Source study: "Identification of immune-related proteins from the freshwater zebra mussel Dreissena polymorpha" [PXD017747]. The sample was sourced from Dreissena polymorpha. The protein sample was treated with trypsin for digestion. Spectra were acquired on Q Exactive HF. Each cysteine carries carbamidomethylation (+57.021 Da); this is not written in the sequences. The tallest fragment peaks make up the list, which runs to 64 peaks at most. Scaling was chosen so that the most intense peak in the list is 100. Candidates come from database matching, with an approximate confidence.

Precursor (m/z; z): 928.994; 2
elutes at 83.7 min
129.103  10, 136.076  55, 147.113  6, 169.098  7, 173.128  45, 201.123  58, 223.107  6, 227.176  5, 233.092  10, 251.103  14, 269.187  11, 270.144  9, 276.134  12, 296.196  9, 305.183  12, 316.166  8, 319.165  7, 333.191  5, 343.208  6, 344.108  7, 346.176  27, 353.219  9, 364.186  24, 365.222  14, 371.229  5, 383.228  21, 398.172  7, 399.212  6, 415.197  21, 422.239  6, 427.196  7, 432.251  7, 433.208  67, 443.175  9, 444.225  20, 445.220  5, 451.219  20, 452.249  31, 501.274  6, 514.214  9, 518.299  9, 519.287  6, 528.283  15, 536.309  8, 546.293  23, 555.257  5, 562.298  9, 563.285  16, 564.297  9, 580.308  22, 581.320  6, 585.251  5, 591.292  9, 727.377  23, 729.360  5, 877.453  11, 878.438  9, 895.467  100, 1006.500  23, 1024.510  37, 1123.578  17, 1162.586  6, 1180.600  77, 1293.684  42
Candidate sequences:
* SLYSILGVEPAFQFGTK (99%)
Mods: none | Formula: C88H133N19O25 | Share of listed intensity explained: 79% | Backbone bonds with an ion: 13 of 16 | Protein: Uncharacterized protein (DPMN_001921, A0A9D4RQR9) | Position in protein: 223-239 | Order not shown by the fragments: S1-L2, P10-A11, G15-T16
Annotated peaks: [(147.113, "y1"), (305.183, "y3"), (452.249, "y4"), (580.308, "y5"), (727.377, "y6"), (895.467, "y8"), (1024.510, "y9"), (1123.578, "y10"), (562.298, "y10²⁺"), (1180.600, "y11"), (1293.684, "y12"), (201.123, "b2"), (364.186, "b3"), (451.219, "b4"), (564.297, "b5"), (129.103, "y1-H2O"), (563.285, "y5-NH3"), (877.453, "y8-H2O"), (878.438, "y8-NH3"), (1006.500, "y9-H2O"), (1162.586, "y11-H2O"), (346.176, "b3-H2O"), (433.208, "b4-H2O"), (546.293, "b5-H2O"), (173.128, "a2"), (536.309, "a5"), (169.098, "int(PA)"), (223.107, "int(YS-CO)"), (227.176, "int(IL)"), (233.092, "int(YS-H2O)"), (251.103, "int(YS)"), (276.134, "int(FQ)"), (316.166, "int(PAF)"), (371.229, "int(SILG)"), (444.225, "int(PAFQ)"), (591.292, "int(PAFQF)"), (136.076, "imm Y")]